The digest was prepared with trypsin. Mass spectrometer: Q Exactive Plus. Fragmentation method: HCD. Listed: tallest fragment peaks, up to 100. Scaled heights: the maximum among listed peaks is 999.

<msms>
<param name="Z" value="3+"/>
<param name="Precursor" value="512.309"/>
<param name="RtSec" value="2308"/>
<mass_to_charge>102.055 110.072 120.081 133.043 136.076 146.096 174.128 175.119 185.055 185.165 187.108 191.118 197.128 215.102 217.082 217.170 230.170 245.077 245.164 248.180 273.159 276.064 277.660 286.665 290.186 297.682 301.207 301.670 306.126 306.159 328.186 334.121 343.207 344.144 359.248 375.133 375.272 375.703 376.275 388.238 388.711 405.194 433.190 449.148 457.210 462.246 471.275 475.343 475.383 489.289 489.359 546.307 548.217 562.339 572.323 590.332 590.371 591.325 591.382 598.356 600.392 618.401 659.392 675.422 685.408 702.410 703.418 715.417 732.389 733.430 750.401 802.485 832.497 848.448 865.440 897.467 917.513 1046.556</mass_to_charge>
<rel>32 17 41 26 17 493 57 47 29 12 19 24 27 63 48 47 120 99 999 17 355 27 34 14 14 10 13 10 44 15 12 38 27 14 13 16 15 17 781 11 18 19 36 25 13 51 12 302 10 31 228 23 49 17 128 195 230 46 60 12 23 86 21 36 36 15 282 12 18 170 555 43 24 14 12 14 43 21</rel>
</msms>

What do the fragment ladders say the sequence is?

The precursor sits at m/z 512.309 with charge 3+, so the neutral mass is 1533.905 Da.

y-ion ladder, read starting at the C-terminus, from H2O plus a proton (19.018):
y1 376.275: +357.257 = K(+229.16)
y2 489.359: +113.084 = L/I
y3 618.401: +129.042 = E
y4 733.430: +115.029 = D
y5 832.497: +99.067 = V
The gap from the last y ion to the whole peptide (MH+) is 702.42, which corresponds to a gap of unknown composition

b series (read from the N-terminus; start 1.007, a proton):
b1 301.207: +300.200 = A with the terminal +229.16
b2 388.238: +87.031 = S
b3 489.289: +101.051 = T
b4 590.332: +101.043 = T
b5 703.418: +113.086 = L/I
b6 802.485: +99.067 = V
b7 917.513: +115.028 = D
b8 1046.556: +129.043 = E
From the last b ion to the whole peptide (MH+ - H2O): 470.35 = a gap that could be K(+229.16) + L/I

The peptide comes out as [+229.1629]-ASTTLVDELK[+229.1629], calculated mass 1533.902 Da. The mass differences alone cannot distinguish L from I.

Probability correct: 0.99
Annotation:
376.28  y1
703.42  b5
489.36  y2
590.33  b4
733.43  y4
572.32  b4-H2O
230.17  tag ion
618.40  y3
917.51  b7
802.49  b6
685.41  b5-H2O
675.42  a5
102.06  imm(E)
489.29  b3
832.50  y5
600.39  y3-H2O
1046.56  b8
562.34  a4
344.14  internal-VDE
359.25  y1-NH3
301.21  b1
471.28  b3-H2O
328.19  internal-LVD
715.42  y4-H2O
388.24  b2